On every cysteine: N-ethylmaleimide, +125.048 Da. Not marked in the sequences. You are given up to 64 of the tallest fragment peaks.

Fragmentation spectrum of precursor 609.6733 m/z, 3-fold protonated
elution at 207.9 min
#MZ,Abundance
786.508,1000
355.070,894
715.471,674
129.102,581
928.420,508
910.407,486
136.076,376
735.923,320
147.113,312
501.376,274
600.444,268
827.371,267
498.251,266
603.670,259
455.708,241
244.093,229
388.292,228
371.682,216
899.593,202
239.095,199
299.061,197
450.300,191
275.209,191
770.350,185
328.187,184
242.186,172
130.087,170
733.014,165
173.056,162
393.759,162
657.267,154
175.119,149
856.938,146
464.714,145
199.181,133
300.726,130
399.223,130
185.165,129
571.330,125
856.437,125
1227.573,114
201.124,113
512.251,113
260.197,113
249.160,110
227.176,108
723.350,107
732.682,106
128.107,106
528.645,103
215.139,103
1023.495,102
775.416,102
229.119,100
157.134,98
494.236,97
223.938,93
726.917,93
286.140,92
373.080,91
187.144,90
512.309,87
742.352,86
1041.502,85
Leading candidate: DGALHM(+31.99)IGTLADVLLKK, 0.90
Modified residues: dioxidation on M6
Calculated mass: 1825.9972 Da
Precursor mass error: +0.5 ppm
Explained intensity: 69%
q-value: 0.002
From protein: GH01576p (msk, Q86NK4)
Residues: 432-448
Species: Drosophila melanogaster
Peaks accounted for: 129.102 is y1-H2O, 130.087 is y1-NH3, 147.113 is y1, 173.056 is b2, 187.144 is internal-TL-CO, 199.181 is internal-LL-CO, 215.139 is internal-TL, 227.176 is internal-LL, 242.186 is internal-LK, 244.093 is b3, 275.209 is y2, 286.140 is internal-ADV, 300.726 is y5²⁺, 328.187 is internal-DVL, 388.292 is y3, 393.759 is y7²⁺, 399.223 is internal-LADV, 450.300 is y8²⁺, 455.708 is b9-H2O²⁺, 464.714 is b9²⁺, 494.236 is b5, 501.376 is y4, 512.251 is b10-H2O²⁺, 528.645 is y14³⁺, 571.330 is y16³⁺, 600.444 is y5, 603.670 is p-H2O³⁺, 657.267 is b6, 715.471 is y6, 726.917 is y13-H2O²⁺, 735.923 is y13²⁺, 742.352 is a7, 770.350 is b7, 786.508 is y7, 827.371 is b8, 899.593 is y8, 910.407 is b9-H2O, 928.420 is b9, 1023.495 is b10-H2O, 1041.502 is b10, 1227.573 is b12

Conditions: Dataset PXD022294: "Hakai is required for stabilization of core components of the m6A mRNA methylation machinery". Organism: Drosophila melanogaster. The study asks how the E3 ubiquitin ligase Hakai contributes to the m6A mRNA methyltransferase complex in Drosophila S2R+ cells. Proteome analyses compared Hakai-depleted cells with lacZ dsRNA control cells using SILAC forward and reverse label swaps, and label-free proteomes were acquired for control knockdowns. The proteins underwent trypsin digestion. For these measurements the instrument was Q Exactive Plus and fragmentation was done by HCD.